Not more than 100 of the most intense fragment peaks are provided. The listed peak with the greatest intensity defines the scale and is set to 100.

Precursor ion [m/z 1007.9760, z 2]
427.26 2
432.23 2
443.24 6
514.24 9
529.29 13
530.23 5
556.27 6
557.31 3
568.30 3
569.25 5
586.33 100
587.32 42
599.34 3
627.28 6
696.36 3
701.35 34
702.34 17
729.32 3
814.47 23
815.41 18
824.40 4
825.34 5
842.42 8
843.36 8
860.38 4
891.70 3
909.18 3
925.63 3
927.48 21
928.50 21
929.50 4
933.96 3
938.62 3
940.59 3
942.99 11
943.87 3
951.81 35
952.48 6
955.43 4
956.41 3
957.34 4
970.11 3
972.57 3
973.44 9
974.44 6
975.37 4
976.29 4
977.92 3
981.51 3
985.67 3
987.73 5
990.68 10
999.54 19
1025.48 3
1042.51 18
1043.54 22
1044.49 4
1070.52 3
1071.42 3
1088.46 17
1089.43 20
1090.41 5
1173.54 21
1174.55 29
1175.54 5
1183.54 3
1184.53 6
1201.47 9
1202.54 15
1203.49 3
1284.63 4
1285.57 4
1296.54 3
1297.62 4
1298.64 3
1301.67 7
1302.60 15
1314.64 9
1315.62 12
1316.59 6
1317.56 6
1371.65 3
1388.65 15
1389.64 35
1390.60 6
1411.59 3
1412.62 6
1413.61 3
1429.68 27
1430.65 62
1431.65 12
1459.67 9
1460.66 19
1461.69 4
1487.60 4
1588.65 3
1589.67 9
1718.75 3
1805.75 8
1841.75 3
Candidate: IPSEEASQMDLLDGPGAER
Estimated confidence: 99%
PTMs: none | Calculated monoisotopic mass: 2013.9313 Da | Mass error: +3.0 ppm | Bond coverage: 13 of 18 | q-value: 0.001 | Taxon: Homo sapiens | Order taken from the database: P2-E4, G16-R19
Peak identities: b4 (427.26), y4 (432.23), y5 (529.29), y5 M+1 (530.23), b5 (556.27), b5 M+1 (557.31), y6-H2O (568.30), y6-NH3 (569.25), y6 (586.33), y6 M+1 (587.32), a6 (599.34), b6 (627.28), b7-H2O (696.36), y7 (701.35), y7 M+1 (702.34), y8 (814.47), b8-H2O (824.40), b8-NH3 (825.34), b8 (842.42), y9 (927.48), y18++ (951.81), b9-H2O (955.43), b9 (973.44), b9 M+1 (974.44), y10-NH3 (1025.48), y10 (1042.51), b10-H2O (1070.52), b10-NH3 (1071.42), b10 (1088.46), y11 (1173.54), b11-H2O (1183.54), b11-NH3 (1184.53), b11 (1201.47), y12-NH3 (1284.63), b12-H2O (1296.54), b12-NH3 (1297.62), b12-NH3 M+1 (1298.64), y12 (1301.67), b12 (1314.64), y13-NH3 (1371.65), y13 (1388.65), b13-H2O (1411.59), b13-NH3 (1412.62), b13-NH3 M+1 (1413.61), b13 (1429.68), y14 (1459.67), y15 (1588.65)

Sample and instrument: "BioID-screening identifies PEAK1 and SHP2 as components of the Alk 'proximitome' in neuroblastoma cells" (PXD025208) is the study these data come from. The biological material was derived from Homo sapiens. Sample conditions: strain: neuroblastoma cell line expressing inducible ALK-BirA*; material: cells; extract: streptavidin pull-down of biotinylated proteins. Peptides were generated by digestion with trypsin. Instrument and fragmentation method: Orbitrap Fusion Lumos, CID. Fragment masses are of low resolution, good to about 0.5 m/z.